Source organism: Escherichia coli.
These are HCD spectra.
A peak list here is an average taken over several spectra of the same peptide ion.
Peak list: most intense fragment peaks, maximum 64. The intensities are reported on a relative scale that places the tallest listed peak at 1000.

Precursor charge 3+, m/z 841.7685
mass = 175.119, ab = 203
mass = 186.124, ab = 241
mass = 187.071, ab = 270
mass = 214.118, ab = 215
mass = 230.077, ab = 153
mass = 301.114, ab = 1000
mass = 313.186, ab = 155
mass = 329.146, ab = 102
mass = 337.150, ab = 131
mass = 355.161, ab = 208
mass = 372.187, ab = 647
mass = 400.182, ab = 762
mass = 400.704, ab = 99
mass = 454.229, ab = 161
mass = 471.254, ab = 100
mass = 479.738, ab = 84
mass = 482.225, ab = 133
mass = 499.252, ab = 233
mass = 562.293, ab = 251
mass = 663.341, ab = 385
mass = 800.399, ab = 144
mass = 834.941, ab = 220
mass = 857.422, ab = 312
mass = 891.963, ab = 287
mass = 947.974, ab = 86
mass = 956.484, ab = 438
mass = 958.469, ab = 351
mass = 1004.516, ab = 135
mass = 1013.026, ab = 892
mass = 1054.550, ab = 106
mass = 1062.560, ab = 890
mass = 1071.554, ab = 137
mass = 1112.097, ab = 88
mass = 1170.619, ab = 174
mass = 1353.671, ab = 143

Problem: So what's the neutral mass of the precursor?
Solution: It comes to 2522.284 Da, via (m/z − 1.00728) × 3.

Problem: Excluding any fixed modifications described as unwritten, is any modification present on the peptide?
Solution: Negative.

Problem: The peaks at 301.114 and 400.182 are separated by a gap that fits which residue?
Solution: gap=99.068; residue=valine (V); residue mass=99.068

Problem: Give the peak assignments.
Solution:
  175.119 y1 +R
  562.293 y5
  663.341 y6 +T
  800.399 y7 +H
  400.704 y7^2
  857.422 y8 +G
  958.469 y9 +T
  479.738 y9^2
  1071.554 y10 +L
  1170.619 y11 +V
  834.941 y16^2
  891.963 y17^2 +N
  956.484 y18^2 +E
  1013.026 y19^2 +L
  1062.560 y20^2 +V
  1112.097 y21^2 +V
  187.071 b2 +AD
  301.114 b3 +N
  400.182 b4 +V
  499.252 b5 +V
  1353.671 b13
  947.974 y18-NH3^2
  1004.516 y19-NH3^2
  482.225 b5-NH3
  372.187 a4
  471.254 a5
  186.124 int(NV-CO)
  214.118 int(NV)
  230.077 int(DN)
  313.186 int(NVV)
  329.146 int(DNV)

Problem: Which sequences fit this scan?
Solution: {"ADNVVLENGGRLDVLTGHTATNTR": "99%"}

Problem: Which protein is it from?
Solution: Antigen 43 (flu, P39180), residues 338 to 361.

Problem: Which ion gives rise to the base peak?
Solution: The ion b3 gives the peak at m/z 301.114; it corresponds to the first 3 residues (ADN), charge 1+.

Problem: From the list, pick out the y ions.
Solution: y1, y5, y6, y7, y8, y9, y10, y11, y16, y17, y18, y19, y20 and y21.

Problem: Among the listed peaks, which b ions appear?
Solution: b2, b3, b4, b5 and b13.